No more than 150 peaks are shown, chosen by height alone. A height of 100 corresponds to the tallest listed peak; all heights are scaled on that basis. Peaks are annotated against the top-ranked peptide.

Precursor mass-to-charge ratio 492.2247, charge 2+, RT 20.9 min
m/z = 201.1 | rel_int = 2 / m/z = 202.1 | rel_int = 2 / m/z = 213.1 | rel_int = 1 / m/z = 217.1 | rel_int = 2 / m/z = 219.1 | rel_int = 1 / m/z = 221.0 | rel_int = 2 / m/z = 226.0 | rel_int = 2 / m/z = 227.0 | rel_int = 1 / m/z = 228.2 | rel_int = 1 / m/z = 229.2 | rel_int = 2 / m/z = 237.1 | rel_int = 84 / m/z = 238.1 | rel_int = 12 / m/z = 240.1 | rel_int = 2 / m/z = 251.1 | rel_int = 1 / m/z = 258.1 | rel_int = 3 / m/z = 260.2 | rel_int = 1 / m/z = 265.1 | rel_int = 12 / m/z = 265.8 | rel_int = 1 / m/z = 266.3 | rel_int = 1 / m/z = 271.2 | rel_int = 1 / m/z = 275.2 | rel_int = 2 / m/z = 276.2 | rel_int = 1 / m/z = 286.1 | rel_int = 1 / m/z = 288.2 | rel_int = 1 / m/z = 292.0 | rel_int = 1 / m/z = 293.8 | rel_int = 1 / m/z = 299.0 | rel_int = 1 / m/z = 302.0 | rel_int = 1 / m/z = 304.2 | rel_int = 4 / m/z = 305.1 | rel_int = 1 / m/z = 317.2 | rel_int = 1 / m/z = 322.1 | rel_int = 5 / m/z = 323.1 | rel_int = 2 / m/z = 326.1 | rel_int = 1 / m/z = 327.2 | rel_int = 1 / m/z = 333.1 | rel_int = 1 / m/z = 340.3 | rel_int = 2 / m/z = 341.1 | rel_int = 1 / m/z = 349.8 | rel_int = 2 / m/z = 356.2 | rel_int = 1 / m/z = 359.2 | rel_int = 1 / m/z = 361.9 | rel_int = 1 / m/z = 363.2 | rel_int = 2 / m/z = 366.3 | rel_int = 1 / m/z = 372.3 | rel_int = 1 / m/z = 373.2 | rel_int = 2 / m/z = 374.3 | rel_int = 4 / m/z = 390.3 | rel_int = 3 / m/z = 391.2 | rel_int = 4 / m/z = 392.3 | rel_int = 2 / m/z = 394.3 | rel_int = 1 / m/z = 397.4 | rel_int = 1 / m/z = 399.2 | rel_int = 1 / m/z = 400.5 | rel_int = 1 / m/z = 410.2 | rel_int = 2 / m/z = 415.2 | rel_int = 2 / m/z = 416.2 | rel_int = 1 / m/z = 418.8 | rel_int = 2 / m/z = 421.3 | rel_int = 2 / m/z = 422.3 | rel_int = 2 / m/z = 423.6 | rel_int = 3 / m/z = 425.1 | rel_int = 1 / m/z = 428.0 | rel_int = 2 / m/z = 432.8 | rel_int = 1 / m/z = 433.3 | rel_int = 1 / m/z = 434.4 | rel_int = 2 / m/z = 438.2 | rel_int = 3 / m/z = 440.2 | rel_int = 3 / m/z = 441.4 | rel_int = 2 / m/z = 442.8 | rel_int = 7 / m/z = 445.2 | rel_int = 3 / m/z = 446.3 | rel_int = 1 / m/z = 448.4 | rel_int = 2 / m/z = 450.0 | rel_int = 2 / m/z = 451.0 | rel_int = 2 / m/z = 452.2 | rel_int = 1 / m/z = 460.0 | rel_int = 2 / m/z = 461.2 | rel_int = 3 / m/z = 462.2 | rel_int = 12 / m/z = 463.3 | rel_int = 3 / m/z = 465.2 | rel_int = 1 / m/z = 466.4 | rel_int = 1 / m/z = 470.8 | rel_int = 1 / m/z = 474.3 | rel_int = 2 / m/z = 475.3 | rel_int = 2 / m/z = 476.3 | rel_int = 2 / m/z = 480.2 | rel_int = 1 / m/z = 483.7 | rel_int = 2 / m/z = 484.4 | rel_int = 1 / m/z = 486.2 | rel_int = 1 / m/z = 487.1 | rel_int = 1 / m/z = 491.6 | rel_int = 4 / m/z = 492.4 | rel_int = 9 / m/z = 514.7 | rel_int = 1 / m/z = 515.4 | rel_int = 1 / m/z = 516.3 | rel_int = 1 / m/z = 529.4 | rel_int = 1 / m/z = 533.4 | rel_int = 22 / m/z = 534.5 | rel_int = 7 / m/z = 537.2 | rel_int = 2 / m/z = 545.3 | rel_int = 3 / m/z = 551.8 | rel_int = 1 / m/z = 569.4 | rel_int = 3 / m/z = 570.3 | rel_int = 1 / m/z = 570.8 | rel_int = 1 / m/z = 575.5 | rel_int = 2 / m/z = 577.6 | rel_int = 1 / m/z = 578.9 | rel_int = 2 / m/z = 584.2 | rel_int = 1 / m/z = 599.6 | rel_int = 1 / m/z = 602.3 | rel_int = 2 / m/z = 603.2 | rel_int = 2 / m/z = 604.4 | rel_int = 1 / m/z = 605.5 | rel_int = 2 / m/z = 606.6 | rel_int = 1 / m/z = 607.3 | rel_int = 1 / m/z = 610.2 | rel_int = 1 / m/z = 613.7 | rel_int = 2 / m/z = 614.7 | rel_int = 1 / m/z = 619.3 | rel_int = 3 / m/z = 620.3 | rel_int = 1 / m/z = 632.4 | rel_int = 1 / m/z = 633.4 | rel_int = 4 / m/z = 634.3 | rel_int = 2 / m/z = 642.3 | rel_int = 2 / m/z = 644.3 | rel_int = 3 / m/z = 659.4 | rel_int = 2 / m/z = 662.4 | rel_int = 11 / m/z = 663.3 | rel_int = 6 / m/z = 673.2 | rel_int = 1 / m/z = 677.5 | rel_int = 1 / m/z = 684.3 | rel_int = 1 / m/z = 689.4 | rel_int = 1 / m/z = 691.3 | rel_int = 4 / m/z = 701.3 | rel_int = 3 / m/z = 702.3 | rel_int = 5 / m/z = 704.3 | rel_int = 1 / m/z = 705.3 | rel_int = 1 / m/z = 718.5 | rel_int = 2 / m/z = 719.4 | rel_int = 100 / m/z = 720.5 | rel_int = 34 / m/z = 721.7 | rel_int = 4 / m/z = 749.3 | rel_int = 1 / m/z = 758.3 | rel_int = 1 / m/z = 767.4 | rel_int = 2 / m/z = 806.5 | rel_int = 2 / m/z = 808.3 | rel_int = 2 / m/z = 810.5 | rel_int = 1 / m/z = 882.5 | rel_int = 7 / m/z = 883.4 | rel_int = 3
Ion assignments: 391.2 -> y3, 462.2 -> y4, 533.4 -> y5, 662.4 -> y6, 719.4 -> y7, 882.5 -> y8, 265.1 -> b2, 322.1 -> b3, 374.3 -> y3-NH3, 445.2 -> y4-NH3, 644.3 -> y6-H2O, 701.3 -> y7-H2O, 702.3 -> y7-NH3, 237.1 -> a2, 463.3 -> y4 13C, 534.5 -> y5 13C, 663.3 -> y6 13C, 720.5 -> y7 13C, 883.4 -> y8 13C
Assignment: TYGEAASER
Chance of being right: 99%
Other candidates: none found
Modifications: none; Mass error: -0.8 ppm; Explained intensity: 58%; Backbone bonds with an ion: 6 of 8; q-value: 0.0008; Cleavage: one end was not made by the enzyme; Residues the ladder does not order: S7-R9

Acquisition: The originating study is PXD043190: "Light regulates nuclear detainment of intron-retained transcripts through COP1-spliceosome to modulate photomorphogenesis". Source organism: Arabidopsis thaliana. Digestion of the proteins employed trypsin. Peptides were fragmented with HCD and the spectra were recorded on Orbitrap Fusion. Low-resolution MS/MS; allow 0.5 m/z on fragment masses.